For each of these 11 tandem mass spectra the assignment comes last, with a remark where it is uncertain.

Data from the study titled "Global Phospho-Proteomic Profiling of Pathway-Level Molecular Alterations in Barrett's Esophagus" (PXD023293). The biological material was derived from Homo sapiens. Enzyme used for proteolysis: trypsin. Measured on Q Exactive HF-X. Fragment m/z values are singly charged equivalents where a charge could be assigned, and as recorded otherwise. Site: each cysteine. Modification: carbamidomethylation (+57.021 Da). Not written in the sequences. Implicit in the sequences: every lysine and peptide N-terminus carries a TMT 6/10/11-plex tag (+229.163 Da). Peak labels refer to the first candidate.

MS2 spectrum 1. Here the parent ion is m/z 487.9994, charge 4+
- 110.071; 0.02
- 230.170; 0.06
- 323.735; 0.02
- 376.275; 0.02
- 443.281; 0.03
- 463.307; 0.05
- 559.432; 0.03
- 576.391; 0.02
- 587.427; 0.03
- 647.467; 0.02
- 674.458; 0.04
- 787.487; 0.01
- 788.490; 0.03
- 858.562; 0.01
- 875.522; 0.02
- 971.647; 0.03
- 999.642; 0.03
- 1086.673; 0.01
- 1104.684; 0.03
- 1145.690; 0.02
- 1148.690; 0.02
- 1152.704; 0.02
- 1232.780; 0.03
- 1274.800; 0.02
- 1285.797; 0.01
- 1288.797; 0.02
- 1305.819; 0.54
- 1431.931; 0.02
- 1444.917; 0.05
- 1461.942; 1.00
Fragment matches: immonium H at 110.071, intact tag at 230.170
Call: HQADACHAYQIIHR [about even, 60%] / another sequence or form [about even, 40%]

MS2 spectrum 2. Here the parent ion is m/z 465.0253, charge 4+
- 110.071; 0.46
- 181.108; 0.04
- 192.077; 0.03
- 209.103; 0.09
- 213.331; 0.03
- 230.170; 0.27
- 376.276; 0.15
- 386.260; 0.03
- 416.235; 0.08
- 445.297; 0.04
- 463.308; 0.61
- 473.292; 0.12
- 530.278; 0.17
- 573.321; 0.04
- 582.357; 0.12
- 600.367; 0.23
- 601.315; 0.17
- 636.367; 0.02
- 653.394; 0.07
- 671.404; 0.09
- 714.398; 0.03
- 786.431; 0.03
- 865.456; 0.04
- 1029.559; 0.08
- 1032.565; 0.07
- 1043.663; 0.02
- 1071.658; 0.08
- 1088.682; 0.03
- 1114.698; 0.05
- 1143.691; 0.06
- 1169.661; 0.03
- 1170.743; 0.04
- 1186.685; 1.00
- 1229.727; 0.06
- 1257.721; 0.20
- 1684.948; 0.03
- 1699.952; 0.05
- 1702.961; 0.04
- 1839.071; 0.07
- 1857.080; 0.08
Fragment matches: immonium H at 110.071, int. AH-CO at 181.108, int. AH at 209.103, intact tag at 230.170, y1 at 376.276, b2 at 416.235, y2-H2O at 445.297, y2 at 463.308, int. KD at 473.292, b3 at 530.278, a4 at 573.321, y3-H2O at 582.357, y3 at 600.367, b4 at 601.315, y4-H2O at 653.394, y4 at 671.404, b5 at 714.398, y5 at 786.431, a6 at 1043.663, b6 at 1071.658, y6 at 1143.691, b7-NH3 at 1169.661, b7 at 1186.685, a8 at 1229.727, b8 at 1257.721, precursor at 1857.080
Call: GENALKDAHSK [almost certain, 99%]
Calculated mass: 1856.0724 Da
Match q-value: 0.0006
Source protein: Keratin, type II cytoskeletal 4 (KRT4, P19013)
Residues: 390-400
Order not fixed by the main ion series: G1-E2

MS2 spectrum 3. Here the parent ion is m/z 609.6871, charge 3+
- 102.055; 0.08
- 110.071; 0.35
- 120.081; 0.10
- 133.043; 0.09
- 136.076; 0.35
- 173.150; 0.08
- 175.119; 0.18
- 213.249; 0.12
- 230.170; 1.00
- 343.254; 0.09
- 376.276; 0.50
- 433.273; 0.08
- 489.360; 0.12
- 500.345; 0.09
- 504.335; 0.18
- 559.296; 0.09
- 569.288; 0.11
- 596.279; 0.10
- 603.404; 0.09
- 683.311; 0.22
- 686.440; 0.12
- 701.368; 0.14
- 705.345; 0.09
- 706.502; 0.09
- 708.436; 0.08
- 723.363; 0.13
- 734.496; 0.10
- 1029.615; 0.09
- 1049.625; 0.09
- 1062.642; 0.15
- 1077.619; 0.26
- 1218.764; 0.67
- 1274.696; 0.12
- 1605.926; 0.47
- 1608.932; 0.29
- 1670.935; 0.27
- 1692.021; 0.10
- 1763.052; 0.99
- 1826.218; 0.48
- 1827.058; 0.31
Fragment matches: immonium F at 120.081, intact tag at 230.170, y1 at 376.276, b3++ at 433.273, y2 at 489.360, y3 at 603.404, y4-CH4SO at 686.440, a2 at 706.502, b2 at 734.496, a5 at 1049.625, b5 at 1077.619, b7-CH4SO at 1274.696, precursor at 1827.058
Call: FKMPDM(ox)NIK [highly likely, 90%]
Calculated mass: 1826.0403 Da
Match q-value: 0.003
Source protein: Neuroblast differentiation-associated protein AHNAK (AHNAK, Q09666)
Residues: 3531-3539
Order not fixed by the main ion series: F1-K2, P4-D5

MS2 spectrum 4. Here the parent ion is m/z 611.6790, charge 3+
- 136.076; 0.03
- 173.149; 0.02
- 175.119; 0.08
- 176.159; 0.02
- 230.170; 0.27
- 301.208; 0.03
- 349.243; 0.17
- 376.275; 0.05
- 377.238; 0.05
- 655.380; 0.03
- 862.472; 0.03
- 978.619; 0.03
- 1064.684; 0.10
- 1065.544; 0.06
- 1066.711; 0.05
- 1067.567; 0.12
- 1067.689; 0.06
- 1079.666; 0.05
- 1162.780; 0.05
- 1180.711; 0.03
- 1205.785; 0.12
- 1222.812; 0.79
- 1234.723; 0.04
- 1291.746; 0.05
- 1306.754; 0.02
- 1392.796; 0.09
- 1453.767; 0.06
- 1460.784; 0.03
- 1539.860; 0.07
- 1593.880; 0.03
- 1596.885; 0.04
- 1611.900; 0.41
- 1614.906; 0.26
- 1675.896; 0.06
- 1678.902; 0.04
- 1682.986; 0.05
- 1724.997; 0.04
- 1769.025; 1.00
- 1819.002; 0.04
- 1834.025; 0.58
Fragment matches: intact tag at 230.170, a1 at 349.243, y1 at 376.275, b1 at 377.238, y7++ at 655.380, y4 at 978.619, y5 at 1079.666, y6 at 1180.711, y7-H2O at 1291.746, y8-CH4SO at 1392.796
Call: FM(ox)ETTMNKK [highly likely, 90%]
Calculated mass: 1832.0145 Da
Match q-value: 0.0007
Source protein: Guanylate-binding protein 6 (GBP6, Q6ZN66)
Residues: 383-391
Order not fixed by the main ion series: M6-K8

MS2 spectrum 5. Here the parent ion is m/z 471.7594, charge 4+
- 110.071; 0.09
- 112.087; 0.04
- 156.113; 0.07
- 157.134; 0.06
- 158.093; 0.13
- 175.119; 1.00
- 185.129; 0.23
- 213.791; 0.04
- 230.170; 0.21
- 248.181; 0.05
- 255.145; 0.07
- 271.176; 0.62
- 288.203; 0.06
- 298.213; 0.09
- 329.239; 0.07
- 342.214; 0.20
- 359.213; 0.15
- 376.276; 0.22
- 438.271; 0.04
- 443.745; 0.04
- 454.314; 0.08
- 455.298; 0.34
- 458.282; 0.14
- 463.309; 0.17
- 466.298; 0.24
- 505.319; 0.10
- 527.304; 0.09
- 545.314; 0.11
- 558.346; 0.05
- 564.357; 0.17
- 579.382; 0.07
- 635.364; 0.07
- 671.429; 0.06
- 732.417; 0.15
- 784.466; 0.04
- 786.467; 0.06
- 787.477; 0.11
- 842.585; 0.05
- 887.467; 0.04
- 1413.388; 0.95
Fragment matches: intact tag at 230.170, b1 at 359.213, y1 at 376.276, b2 at 458.282, y2 at 463.309, b3-H2O at 527.304, b3 at 545.314, y3 at 564.357
Call: EVSTNTAM(ox)IQTSK [almost certain, 99%]
Calculated mass: 1883.0076 Da
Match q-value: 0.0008
Source protein: Keratin, type I cytoskeletal 13 (KRT13, P13646)
Residues: 306-318
Order not fixed by the main ion series: T4-Q10

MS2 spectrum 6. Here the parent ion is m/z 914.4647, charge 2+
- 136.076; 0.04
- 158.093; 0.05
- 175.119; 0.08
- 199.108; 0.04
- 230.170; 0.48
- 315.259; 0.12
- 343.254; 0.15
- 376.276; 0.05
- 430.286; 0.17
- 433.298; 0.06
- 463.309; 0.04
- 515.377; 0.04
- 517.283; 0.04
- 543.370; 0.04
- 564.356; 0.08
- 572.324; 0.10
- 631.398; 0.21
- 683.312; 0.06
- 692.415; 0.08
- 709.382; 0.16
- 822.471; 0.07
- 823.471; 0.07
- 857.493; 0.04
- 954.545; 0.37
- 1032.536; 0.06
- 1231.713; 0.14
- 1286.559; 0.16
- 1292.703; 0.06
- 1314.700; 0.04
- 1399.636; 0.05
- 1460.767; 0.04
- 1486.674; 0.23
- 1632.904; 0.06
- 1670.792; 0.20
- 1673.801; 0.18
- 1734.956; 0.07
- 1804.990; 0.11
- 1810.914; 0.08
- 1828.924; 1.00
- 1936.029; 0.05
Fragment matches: immonium Y at 136.076, y1-NH3 at 158.093, y1 at 175.119, intact tag at 230.170, a1 at 315.259, b1 at 343.254, b2 at 430.286, a3 at 515.377, b3 at 543.370, y7 at 683.312, b9 at 1032.536
Call: ISIGGGSCAISGGYGSR [highly likely, 90%]
Calculated mass: 1826.9148 Da
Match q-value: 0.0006
Order not fixed by the main ion series: G4-A9, S11-S16

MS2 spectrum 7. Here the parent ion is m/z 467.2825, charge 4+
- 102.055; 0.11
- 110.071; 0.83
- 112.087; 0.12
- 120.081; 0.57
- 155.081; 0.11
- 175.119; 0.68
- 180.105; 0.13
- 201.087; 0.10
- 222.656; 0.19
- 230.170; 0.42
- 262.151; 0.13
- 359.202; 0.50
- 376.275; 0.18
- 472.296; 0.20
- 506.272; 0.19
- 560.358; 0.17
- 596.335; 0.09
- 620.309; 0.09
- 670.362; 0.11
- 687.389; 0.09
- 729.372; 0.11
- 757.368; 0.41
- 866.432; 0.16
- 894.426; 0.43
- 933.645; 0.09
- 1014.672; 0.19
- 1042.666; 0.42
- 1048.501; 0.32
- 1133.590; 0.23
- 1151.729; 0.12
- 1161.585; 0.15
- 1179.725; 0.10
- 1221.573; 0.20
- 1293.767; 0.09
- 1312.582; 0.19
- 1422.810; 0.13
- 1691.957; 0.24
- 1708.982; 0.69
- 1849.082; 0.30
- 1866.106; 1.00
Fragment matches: immonium E at 102.055, immonium H at 110.071, immonium R-NH3 at 112.087, y1 at 175.119, y3++ at 222.656, intact tag at 230.170, b2 at 472.296, y5-NH3 at 670.362, y5 at 687.389, a5 at 1014.672, b5 at 1042.666, a6 at 1151.729, b6 at 1179.725, b7 at 1293.767, b8 at 1422.810, precursor at 1866.106
Call: EIVNKHNELRR [almost certain, 99%]
Calculated mass: 1865.1001 Da
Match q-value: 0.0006
Source protein: Cysteine-rich secretory protein 3 (CRISP3, P54108)
Residues: 41-51
Order not fixed by the main ion series: E1-I2, V3-K5, L9-R10

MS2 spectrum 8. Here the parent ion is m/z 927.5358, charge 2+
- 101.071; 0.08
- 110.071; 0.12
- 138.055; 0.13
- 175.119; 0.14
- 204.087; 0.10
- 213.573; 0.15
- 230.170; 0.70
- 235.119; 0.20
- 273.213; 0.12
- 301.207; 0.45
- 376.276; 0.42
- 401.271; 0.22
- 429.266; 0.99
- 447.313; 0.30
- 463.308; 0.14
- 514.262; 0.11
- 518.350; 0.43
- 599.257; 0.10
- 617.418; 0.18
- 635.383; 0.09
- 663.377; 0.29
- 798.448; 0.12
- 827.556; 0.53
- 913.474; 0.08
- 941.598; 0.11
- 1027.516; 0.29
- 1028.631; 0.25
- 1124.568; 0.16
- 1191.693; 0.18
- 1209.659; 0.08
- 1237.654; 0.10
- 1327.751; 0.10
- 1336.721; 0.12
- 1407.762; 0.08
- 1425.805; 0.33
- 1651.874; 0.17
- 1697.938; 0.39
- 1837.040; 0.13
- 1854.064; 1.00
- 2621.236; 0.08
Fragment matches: immonium Q at 101.071, immonium H at 110.071, intact tag at 230.170, int. PH at 235.119, a1 at 273.213, b1 at 301.207, y1 at 376.276, a2 at 401.271, b2 at 429.266, y2 at 447.313, b7++ at 514.262, y3 at 518.350, int. PHYSN at 599.257, y4 at 617.418, a4 at 635.383, b4 at 663.377, y6 at 827.556, b6 at 913.474, y7 at 941.598, b7 at 1027.516, y8 at 1028.631, b8 at 1124.568, y9 at 1191.693, a9 at 1209.659, b9 at 1237.654, b10 at 1336.721, b11 at 1407.762, y11 at 1425.805, precursor at 1854.064
Call: AQPHYSNPLVAAK [almost certain, 99%]
Calculated mass: 1853.0565 Da
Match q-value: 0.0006
Source protein: Potassium-transporting ATPase subunit beta (ATP4B, P51164)
Residues: 237-249
Order not fixed by the main ion series: P3-H4

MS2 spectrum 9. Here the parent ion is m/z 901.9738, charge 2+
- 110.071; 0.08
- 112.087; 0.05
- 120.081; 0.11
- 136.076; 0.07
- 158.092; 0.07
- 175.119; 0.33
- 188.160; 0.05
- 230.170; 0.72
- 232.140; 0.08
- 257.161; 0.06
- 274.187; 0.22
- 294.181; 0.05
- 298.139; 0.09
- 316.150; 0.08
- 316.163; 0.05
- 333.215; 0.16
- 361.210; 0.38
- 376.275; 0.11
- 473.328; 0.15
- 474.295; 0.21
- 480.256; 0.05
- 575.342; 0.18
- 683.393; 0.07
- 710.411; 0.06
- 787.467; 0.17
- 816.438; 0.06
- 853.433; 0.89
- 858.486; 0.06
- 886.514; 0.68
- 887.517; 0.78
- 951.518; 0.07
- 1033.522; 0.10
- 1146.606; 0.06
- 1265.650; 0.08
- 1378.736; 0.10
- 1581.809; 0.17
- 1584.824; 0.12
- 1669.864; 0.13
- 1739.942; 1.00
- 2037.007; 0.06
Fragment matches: immonium R-NH3 at 112.087, immonium F at 120.081, immonium Y at 136.076, y1-NH3 at 158.092, y1 at 175.119, intact tag at 230.170, y2 at 232.140, y3-NH3 at 316.163, a1 at 333.215, b1 at 361.210, b2 at 474.295, y4 at 480.256, b3 at 575.342, b5 at 853.433, y8-CH4SO at 886.514, b7-CH4SO at 1033.522, b8-CH4SO at 1146.606, y11-CH4SO at 1265.650, y12-CH4SO at 1378.736
Call: MLTYDPM(ox)LLFTGR [almost certain, 99%]
Calculated mass: 1801.9310 Da
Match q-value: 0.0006
Source protein: All-trans-retinol dehydrogenase [NAD(+)] ADH7 (ADH7, P40394)
Residues: 312-324
Order not fixed by the main ion series: Y4-D5, P6-L9, F10-T11

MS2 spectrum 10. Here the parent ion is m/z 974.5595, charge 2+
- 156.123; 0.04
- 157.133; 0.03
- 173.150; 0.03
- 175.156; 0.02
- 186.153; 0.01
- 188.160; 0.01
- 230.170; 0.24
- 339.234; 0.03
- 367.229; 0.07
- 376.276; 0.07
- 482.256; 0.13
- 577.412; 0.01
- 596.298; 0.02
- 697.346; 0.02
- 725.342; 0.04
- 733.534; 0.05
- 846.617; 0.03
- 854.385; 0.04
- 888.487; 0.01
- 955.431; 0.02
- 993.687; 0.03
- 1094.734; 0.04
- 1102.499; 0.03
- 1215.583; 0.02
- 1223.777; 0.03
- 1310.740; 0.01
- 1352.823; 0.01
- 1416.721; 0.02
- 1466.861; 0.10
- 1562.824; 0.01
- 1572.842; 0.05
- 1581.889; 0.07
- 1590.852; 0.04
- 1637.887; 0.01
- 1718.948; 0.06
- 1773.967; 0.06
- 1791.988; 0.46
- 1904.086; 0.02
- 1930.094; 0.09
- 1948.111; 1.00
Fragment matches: intact tag at 230.170, a1 at 339.234, b1 at 367.229, b2 at 482.256, y10 at 1466.861, b9-NH3 at 1572.842, y11 at 1581.889, precursor at 1948.111
Call: HDDYLVM(ox)LKAIR [highly likely, 90%]
Calculated mass: 1947.1017 Da
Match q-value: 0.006
Source protein: RNA transcription, translation and transport factor protein (RTRAF, Q9Y224)
Residues: 146-157
Order not fixed by the main ion series: D3-R12

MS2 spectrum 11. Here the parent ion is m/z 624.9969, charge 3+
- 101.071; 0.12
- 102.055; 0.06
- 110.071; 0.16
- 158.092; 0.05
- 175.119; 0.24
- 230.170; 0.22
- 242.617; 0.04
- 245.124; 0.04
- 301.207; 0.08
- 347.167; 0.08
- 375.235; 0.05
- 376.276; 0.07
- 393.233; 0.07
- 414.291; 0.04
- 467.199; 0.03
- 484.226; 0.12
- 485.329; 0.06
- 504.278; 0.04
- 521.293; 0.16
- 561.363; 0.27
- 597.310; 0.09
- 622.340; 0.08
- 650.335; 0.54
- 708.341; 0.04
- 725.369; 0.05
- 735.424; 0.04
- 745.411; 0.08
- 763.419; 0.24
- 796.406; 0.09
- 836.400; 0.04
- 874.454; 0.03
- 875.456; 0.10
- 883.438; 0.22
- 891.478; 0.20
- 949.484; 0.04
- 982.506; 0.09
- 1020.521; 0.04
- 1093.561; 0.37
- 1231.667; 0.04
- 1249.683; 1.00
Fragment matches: immonium Q at 101.071, immonium E at 102.055, immonium H at 110.071, y1-NH3 at 158.092, y1 at 175.119, intact tag at 230.170, y4++ at 242.617, y3 at 347.167, b1 at 393.233, y4-NH3 at 467.199, y4 at 484.226, b2 at 521.293, y5 at 597.310, a3 at 622.340, b3 at 650.335, y6-NH3 at 708.341, y6 at 725.369, a4 at 735.424, b4-H2O at 745.411, b4 at 763.419, y7 at 796.406, b5-NH3 at 874.454, y8 at 883.438, b5 at 891.478, y9 at 982.506
Call: YQELQVSAQLHGDR [almost certain, 99%]
Calculated mass: 1871.9693 Da
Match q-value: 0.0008
Source protein: Keratin, type II cytoskeletal 78 (KRT78, Q8N1N4)
Residues: 308-321
Order not fixed by the main ion series: G12-D13